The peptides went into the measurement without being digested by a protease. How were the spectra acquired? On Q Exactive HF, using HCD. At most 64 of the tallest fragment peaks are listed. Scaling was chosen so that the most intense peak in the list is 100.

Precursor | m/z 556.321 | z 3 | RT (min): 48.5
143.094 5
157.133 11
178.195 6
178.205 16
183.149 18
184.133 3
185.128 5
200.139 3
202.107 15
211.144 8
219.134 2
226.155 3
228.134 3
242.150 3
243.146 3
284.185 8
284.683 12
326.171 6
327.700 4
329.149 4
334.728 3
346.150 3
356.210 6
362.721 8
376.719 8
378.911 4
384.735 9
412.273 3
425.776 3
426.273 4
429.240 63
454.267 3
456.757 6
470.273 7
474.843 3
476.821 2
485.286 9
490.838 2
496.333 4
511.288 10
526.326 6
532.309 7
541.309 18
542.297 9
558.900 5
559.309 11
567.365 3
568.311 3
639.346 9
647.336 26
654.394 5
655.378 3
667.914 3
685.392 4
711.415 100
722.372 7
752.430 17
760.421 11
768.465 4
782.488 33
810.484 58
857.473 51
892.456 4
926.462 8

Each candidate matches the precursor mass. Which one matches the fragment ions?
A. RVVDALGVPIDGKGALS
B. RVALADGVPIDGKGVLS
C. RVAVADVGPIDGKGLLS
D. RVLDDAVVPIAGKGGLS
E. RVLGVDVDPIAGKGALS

Pick A, RVVDALGVPIDGKGALS.

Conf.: confident, 99%
Peak annotations: y2 219.134; y6 532.309; y7 647.336; y8 760.421; y9 857.473; y9^2 429.240; b4 470.273; b5 541.309; b6 654.394; b6^2 327.700; b7 711.415; b7^2 356.210; b8 810.484; b9^2 454.267; a8 782.488; int(AL-CO) 157.133; int(PI-CO) 183.149; int(AL) 185.128; int(PI) 211.144; int(ALG) 242.150; int(GKG) 243.146; int(PID) 326.171; int(PIDGK) 511.288; int(PIDGKG) 568.311